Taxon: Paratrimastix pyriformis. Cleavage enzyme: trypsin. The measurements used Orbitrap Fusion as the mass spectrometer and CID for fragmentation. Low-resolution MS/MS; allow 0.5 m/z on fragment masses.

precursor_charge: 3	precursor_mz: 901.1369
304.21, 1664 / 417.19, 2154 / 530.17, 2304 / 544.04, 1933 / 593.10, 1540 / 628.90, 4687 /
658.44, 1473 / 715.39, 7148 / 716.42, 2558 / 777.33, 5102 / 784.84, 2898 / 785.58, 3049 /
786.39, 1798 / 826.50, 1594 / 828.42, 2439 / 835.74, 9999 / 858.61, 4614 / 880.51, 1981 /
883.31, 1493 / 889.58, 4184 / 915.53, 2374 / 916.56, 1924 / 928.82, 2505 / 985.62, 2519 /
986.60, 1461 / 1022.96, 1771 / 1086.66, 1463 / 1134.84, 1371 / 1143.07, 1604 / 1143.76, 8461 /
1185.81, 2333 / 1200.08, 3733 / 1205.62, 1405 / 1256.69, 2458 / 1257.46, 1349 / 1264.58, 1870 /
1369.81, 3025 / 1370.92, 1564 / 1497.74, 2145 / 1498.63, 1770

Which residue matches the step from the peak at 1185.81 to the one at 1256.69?
The gap amounts to 70.88; the matching residue is alanine (A) at residue mass 71.04.

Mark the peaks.
mz,ion
304.21,y2 +ER
417.19,y3 +L
530.17,y4 +L
658.44,y5 +Q
715.39,y6 +G
915.53,y8 +SL
544.04,b8 2+
1185.81,b9 +V
1256.69,b10 +A
628.90,b10 2+
1369.81,b11 +L
1497.74,b12 +Q
784.84,b13 2+ +A
858.61,b14 2+ +M[Oxidation]
1022.96,b18 2+
1143.07,b20 2+ +QL
1200.08,b21 2+ +L
1264.58,b22 2+ +E
828.42,y7 or b6
1086.66,b19 2+ or b8
716.42,y6 M+1
1370.92,b11 M+1
1498.63,b12 M+1

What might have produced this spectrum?
[TMT6plex]-AIDDPSEEVALQAM[Oxidation]ASLGQLLER
Confidence: secure

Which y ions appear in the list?
y2, y3, y4, y5, y6 and y8.

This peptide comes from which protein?
Uncharacterized protein (PAPYR_7483, A0ABQ8UD57), residues 1675 to 1697.